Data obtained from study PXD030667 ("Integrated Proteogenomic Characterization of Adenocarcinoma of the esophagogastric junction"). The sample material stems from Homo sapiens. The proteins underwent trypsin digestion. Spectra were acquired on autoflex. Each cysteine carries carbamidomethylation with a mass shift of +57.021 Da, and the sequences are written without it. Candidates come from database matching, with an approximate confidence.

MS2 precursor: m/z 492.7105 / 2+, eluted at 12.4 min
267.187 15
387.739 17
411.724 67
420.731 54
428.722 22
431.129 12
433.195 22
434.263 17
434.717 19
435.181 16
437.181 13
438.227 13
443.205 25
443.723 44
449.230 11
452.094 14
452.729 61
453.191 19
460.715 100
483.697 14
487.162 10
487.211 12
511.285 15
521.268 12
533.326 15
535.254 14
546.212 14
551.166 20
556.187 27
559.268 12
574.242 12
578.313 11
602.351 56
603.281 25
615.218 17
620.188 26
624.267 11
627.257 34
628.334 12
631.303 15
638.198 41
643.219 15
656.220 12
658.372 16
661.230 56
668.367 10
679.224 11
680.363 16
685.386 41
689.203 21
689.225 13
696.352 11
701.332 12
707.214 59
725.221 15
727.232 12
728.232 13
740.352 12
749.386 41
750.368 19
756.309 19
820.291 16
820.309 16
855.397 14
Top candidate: HM(ox)S(ph)VSSIK
Confidence in the match: high, 99%
Modifications: oxidation on M2 and phosphorylation on S3; Molecular formula: C37H66N11O16PS; Monoisotopic mass: 983.4147 Da; Protein: Replication protein A 32 kDa subunit (RPA2, P15927); Residues: 236-243; Stretches of unproven order: H1-S3, I7-K8
Annotated peaks:
precursor-CH4SO++ 460.715
b6-H2O+ 707.214
b6-CH4SO+ 661.230
y6-H3PO4+ 602.351
precursor-H3PO4++ 443.723
b5+ 638.198
y7-H3PO4+ 749.386
b6-H3PO4+ 627.257
b5-H2O+ 620.188
b4+ 551.166
b4-H3PO4+ 453.191
y4+ 434.263
b7-H2O+ 820.309
b6+ 725.221
y5+ 533.326
b3+ 452.094
b7-H3PO4+ 740.352